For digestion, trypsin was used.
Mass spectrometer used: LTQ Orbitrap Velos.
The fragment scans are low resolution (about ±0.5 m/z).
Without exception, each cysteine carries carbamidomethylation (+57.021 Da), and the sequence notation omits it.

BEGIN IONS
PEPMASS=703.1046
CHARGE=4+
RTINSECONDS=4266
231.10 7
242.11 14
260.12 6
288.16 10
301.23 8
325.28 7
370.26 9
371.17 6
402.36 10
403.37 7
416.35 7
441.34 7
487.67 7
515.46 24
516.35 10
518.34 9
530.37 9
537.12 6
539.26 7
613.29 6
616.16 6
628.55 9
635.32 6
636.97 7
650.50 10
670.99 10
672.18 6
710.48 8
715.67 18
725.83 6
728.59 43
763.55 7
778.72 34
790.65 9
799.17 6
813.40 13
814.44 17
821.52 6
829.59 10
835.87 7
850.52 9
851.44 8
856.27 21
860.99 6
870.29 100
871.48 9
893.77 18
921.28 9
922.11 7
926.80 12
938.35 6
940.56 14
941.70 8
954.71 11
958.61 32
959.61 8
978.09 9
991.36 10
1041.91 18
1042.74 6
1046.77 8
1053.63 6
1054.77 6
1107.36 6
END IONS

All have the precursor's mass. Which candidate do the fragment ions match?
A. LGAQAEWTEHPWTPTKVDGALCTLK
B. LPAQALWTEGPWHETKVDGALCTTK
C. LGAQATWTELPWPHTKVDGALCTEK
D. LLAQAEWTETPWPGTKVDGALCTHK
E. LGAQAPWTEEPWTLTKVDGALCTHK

The answer is C.

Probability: 0.99
Ion assignments:
650.50	y5
778.72	y7
821.52	y14^2+
870.29	y15^2+
926.80	y16^2+
991.36	y17^2+
1041.91	y18^2+
790.65	y20^3+
814.44	y21^3+
242.11	b3
370.26	b4
441.34	b5
829.59	b8
958.61	b9
710.48	b7-H2O
940.56	b9-H2O
1053.63	b10-H2O
728.59	b7 or y13^2+
893.77	y8 or y24-H2O^3+
941.70	b9-H2O 13C
959.61	b9 13C